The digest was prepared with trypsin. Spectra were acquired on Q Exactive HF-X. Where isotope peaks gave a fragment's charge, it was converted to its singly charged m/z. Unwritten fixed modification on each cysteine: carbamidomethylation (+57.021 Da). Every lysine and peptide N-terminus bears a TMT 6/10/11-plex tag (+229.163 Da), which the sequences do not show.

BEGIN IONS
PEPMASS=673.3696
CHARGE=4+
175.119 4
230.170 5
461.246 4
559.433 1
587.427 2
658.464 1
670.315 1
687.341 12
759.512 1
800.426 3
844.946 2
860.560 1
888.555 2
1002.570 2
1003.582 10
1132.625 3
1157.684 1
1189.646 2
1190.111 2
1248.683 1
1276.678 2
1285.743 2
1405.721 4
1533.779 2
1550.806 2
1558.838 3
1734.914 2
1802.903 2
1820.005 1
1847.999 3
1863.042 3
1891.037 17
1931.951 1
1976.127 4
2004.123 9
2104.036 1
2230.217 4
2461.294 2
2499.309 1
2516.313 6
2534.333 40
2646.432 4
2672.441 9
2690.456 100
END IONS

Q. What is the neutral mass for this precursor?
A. 2689.449 Da, where the mass equals 4 times (m/z − 1.00728).

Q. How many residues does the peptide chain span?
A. 18 residues in total.

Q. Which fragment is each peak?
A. 175.119 -> y1 +R | 461.246 -> y4 +ATN | 687.341 -> y6 +PE | 800.426 -> y7 +I | 1157.684 -> y8 +K | 1285.743 -> y9 +Q | 1558.838 -> y12 +GSE | 1802.903 -> y14 +DE | 1931.951 -> y15 +E | 2104.036 -> y17 +AT | 587.427 -> b1 +K | 658.464 -> b2 +A | 759.512 -> b3 +T | 888.555 -> b4 +E | 1003.582 -> b5 +D | 1132.625 -> b6 +E | 1189.646 -> b7 +G | 1276.678 -> b8 +S | 1405.721 -> b9 +E | 1533.779 -> b10 +Q | 1891.037 -> b11 +K | 2004.123 -> b12 +I | 1002.570 -> b12++ | 2230.217 -> b14 +PE | 670.315 -> y6-NH3 | 2499.309 -> b17-NH3 | 559.433 -> a1 | 860.560 -> a4 | 1248.683 -> a8 | 1863.042 -> a11 | 1976.127 -> a12 | 2690.456 -> parent | 230.170 -> cleaved tag

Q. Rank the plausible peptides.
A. KATEDEGSEQKIPEATNR
Match probability: 0.99